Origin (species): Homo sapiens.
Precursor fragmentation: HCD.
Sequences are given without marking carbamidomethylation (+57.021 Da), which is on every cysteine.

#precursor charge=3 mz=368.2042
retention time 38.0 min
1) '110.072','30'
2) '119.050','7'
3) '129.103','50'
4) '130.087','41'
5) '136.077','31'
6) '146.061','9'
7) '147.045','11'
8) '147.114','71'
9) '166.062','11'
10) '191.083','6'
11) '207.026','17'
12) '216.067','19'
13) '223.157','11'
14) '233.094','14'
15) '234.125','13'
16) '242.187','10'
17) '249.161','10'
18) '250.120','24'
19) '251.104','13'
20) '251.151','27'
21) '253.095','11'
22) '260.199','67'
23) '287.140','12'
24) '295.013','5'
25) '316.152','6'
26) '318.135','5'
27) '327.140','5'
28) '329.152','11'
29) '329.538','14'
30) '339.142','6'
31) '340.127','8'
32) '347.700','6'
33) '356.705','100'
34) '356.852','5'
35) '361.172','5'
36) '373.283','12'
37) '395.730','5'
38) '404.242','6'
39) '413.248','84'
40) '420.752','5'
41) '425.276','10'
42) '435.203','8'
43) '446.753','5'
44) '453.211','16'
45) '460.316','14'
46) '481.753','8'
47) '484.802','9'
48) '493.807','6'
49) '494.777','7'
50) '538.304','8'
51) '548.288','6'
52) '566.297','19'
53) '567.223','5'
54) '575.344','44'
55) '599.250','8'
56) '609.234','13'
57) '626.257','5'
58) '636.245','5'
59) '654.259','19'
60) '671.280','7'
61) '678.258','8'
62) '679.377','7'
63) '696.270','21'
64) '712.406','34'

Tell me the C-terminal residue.
Lysine (K)

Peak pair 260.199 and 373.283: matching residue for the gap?
The distance between the peaks is 113.084, which fits the residue mass of leucine or isoleucine (L/I), 113.084.

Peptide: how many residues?
Residues: 9.

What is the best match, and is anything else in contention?
NYLHDSLLK [confident]

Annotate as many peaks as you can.
m/z 110.072: imm H
m/z 129.103: y1-H2O
m/z 130.087: y1-NH3
m/z 136.077: imm Y
m/z 147.114: y1
m/z 223.157: LH-CO internal
m/z 242.187: y2-H2O
m/z 250.120: a2
m/z 251.151: LH internal
m/z 253.095: HD internal
m/z 260.199: y2
m/z 316.152: DSL internal
m/z 340.127: HDS internal
m/z 347.700: y6-H2O(2+)
m/z 356.705: y6(2+)
m/z 373.283: y3
m/z 404.242: y7-H2O(2+)
m/z 413.248: y7(2+)
m/z 453.211: LHDS internal
m/z 460.316: y4
m/z 494.777: y8(2+)
m/z 575.344: y5
m/z 626.257: b5-NH3
m/z 712.406: y6

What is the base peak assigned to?
m/z 356.705 is identified as y6(2+), representing the last 6 residues (HDSLLK), charge 2+.

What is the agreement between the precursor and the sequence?
The deviation from the calculated m/z of 368.2012 is +8.1 ppm.